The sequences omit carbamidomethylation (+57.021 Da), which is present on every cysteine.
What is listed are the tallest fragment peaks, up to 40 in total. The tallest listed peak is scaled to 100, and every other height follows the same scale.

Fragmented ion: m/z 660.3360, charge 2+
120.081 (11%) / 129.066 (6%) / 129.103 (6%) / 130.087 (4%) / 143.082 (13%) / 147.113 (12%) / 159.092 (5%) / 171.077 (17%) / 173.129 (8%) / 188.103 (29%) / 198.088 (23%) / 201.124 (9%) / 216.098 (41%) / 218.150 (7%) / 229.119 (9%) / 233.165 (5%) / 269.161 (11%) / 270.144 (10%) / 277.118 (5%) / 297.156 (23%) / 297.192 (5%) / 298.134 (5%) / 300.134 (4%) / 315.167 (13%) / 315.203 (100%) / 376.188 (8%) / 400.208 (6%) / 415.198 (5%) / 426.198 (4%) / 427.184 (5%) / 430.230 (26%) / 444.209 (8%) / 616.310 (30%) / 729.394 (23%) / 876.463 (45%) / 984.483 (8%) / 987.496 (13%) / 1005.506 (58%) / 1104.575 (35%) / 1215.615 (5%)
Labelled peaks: 147.113 -> y1 | 218.150 -> y2 | 315.203 -> y3 | 430.230 -> y4 | 616.310 -> y5 | 729.394 -> y6 | 876.463 -> y7 | 1005.506 -> y8 | 1104.575 -> y9 | 216.098 -> b2 | 315.167 -> b3 | 444.209 -> b4 | 129.103 -> y1-H2O | 130.087 -> y1-NH3 | 201.124 -> y2-NH3 | 297.192 -> y3-H2O | 987.496 -> y8-H2O | 198.088 -> b2-H2O | 297.156 -> b3-H2O | 426.198 -> b4-H2O | 427.184 -> b4-NH3 | 188.103 -> a2 | 229.119 -> int. VE | 277.118 -> int. EF | 376.188 -> int. VEF | 415.198 -> int. LWD | 120.081 -> imm F | 159.092 -> imm W
Top hit: NTVEFLWDPAK
Reliability: 0.99
Modifications: none
Molecular formula: C62H90N14O18
Monoisotopic mass: 1318.6558 Da
Precursor error: +1.3 ppm
Intensity explained: 85%
Bond coverage: 9 of 10
Protein match: Alpha-globin transcription factor CP2 (TFCP2, Q12800)
Taxon: Homo sapiens

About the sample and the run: The biological source of the sample is Homo sapiens. The data were collected using HCD fragmentation.